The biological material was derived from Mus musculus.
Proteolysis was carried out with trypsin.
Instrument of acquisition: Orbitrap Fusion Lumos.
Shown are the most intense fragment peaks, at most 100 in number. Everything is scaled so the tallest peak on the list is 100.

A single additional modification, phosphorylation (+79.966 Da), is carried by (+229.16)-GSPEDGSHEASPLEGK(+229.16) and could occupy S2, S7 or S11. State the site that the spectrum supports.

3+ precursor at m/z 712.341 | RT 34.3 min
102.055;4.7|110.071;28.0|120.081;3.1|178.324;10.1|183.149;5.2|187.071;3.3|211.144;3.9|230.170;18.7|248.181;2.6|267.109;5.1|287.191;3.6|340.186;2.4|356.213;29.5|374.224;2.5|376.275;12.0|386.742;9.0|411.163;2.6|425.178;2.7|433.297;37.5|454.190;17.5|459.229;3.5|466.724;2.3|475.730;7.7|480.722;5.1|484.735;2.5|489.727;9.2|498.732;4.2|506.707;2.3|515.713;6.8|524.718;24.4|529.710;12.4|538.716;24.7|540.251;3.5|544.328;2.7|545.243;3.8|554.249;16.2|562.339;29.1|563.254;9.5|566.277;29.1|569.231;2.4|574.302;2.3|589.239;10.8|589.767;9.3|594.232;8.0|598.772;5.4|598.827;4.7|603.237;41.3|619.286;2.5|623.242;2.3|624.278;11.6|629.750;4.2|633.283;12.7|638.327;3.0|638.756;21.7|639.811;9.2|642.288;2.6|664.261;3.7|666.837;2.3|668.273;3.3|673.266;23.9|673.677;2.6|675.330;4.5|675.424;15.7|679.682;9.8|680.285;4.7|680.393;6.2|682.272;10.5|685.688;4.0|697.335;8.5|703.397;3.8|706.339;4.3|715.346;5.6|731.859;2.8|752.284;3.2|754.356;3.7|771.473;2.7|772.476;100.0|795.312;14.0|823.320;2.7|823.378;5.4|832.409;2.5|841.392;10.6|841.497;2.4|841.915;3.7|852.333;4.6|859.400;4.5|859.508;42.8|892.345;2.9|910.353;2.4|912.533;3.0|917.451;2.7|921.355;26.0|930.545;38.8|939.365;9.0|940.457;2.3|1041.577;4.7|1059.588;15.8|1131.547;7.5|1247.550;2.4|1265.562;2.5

The site is S2: (+229.16)-GS(+79.97)PEDGSHEASPLEGK(+229.16). b2+ at 454.190, b4+ at 680.285 and b5+ at 795.312 can be matched with the modification on S2, but not with it on S7. The assignment to S2 agrees with b9++ at 603.237, y6+ at 859.508 and y7+ at 930.545, while the assignment to S11 does not.

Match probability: 99%
Fragment matches: imm(E) 102.055; imm(H) 110.071; PL-CO internal 183.149; EG internal 187.071; PL internal 211.144; tag ion 230.170; HE internal 267.109; b1+ 287.191; PLE internal 340.186; b2-H3PO4+ 356.213; y1+ 376.275; y5++ 386.742; GSHE internal 411.163; SHEA internal 425.178; y2+ 433.297; b2+ 454.190; b8-H3PO4++ 489.727; b8-H2O++ 529.710; b8++ 538.716; y3-H2O+ 544.328; b9-H3PO4++ 554.249; y3+ 562.339; b10-H3PO4++ 589.767; b9-H2O++ 594.232; y9++ 598.827; b9++ 603.237; PEDGSH internal 623.242; b10-H2O++ 629.750; b11-H3PO4++ 633.283; b10++ 638.756; b11-H2O++ 673.266; y4+ 675.424; p-H3PO4+++ 679.682; b4+ 680.285; b11++ 682.272; b5-H3PO4+ 697.335; p-H2O+++ 706.339; b6-H3PO4+ 754.356; y5+ 772.476; b5+ 795.312; y14-H2O++ 832.409; b7-H3PO4+ 841.392; y6-H2O+ 841.497; b6+ 852.333; y6+ 859.508; y7-H2O+ 912.533; b7-H2O+ 921.355; y7+ 930.545; b7+ 939.365; y8-H2O+ 1041.577; y8+ 1059.588; b11-H3PO4+ 1265.562